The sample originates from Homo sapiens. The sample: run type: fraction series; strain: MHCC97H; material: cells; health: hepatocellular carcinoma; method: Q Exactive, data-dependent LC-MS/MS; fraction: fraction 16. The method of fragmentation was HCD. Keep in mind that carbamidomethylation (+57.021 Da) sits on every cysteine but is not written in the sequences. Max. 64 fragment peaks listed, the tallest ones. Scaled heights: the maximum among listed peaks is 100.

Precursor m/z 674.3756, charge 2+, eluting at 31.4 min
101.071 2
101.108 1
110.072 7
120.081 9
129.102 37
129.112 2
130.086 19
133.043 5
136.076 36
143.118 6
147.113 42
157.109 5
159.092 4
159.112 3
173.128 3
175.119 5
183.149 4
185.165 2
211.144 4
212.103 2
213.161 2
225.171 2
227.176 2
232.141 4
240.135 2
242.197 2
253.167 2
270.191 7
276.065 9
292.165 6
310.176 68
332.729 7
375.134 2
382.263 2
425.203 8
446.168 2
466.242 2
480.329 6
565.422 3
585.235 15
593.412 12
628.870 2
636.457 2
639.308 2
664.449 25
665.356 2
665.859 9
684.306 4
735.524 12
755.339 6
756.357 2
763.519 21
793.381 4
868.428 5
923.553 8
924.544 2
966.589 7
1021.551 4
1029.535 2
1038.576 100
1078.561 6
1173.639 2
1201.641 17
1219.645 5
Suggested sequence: RLPLLAVCDYK
Certainty: very high
Other candidates: -
Monoisotopic mass: 1346.7380 Da
Cleavages seen: 8 of 10
Neutral mass: 1346.737 Da
Residues whose order the peaks leave open: R1-L2, P3-L4
Explained peaks:
1038.58: b_9
310.18: y_2
147.11: y_1
129.10: y_1-H2O
136.08: immonium Y
664.45: b_6
763.52: b_7
130.09: y_1-NH3
1201.64: b_10
585.24: y_4
735.52: a_7
593.41: b_5
276.07: int CD
665.86: p-NH3^2+
425.20: y_3
923.55: b_8
332.73: b_6^2+
270.19: b_2
292.17: y_2-H2O
480.33: b_4
755.34: y_6
1078.56: y_9
133.04: immonium C(cam)
868.43: y_7
684.31: y_5
183.15: int LP-CO
1021.55: b_9-NH3
211.14: int LP
565.42: a_5
242.20: a_2
375.13: int VCD
636.46: a_6
253.17: b_2-NH3
446.17: int AVCD
382.26: b_7^2+
129.11: a_1
227.18: int LL
1173.64: y_10-H2O
101.11: immonium K